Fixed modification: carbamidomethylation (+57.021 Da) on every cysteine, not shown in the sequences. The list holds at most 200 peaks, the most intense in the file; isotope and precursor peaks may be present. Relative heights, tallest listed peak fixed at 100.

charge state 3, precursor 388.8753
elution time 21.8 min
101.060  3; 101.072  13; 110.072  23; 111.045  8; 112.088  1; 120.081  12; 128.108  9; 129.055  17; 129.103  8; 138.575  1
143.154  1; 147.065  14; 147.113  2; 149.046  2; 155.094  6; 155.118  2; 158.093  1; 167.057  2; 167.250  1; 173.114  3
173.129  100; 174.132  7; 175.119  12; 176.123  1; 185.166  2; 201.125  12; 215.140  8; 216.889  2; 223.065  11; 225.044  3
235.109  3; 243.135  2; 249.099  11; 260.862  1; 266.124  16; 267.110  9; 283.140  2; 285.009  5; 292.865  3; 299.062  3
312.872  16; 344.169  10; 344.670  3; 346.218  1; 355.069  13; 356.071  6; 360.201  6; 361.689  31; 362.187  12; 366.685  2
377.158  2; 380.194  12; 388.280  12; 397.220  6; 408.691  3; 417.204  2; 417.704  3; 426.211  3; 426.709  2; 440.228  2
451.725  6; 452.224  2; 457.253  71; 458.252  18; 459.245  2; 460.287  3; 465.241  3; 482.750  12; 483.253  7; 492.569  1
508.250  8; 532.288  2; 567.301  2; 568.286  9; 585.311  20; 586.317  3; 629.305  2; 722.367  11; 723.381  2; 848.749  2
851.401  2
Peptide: TVLEHQPGQR
Confidence: firm, 99%
Could also be: nothing close
Mods: none
Chemical formula: C49H81N17O16
Monoisotopic mass: 1163.6047 Da
Precursor error: -0.6 ppm
Explained intensity: 67%
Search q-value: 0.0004
Protein's organism: Homo sapiens
Neutral mass: 1163.604 Da
Fragment annotation: y(1) +R = 175.119; y(3) +GQ = 360.201; y(4) +P = 457.253; y(5) +Q = 585.311; y(6) +H = 722.367; y(6)++ = 361.689; y(7)++ +E = 426.211; y(8)++ +L = 482.750; y(9)++ +V = 532.288; b(2) +TV = 201.125; y(1)-NH3 = 158.093; y(4)-NH3 = 440.228; y(5)-NH3 = 568.286; y(7)-H2O++ = 417.204; y(7)-NH3++ = 417.704; a(2) = 173.129; internal LE-CO = 215.140; internal LE = 243.135; internal EH-H2O = 249.099; internal HQ = 266.124; internal EH = 267.110; internal QPG = 283.140; internal LEH = 380.194; internal LEHQ = 508.250; imm. Q = 101.072; imm. H = 110.072; imm. R-NH3 = 112.088; a(2) isotope = 174.132; y(1) isotope = 176.123; y(6)++ isotope = 362.187; y(7)++ isotope = 426.709; y(4) isotope = 458.252; y(8)++ isotope = 483.253; y(5) isotope = 586.317

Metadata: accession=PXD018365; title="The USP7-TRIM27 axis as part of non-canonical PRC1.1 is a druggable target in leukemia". Taxonomy: Homo sapiens. GFP-Trap pull-downs from K562 nuclear extracts; short NuPAGE run, single-slice in-gel trypsin digestion; nano-LC C18 (50 cm) 90 min gradient on Q Exactive Plus, data-dependent top-10 HCD; MaxQuant LFQ/iBAQ. Peptides were produced with trypsin as the protease. Which fragmentation method? HCD.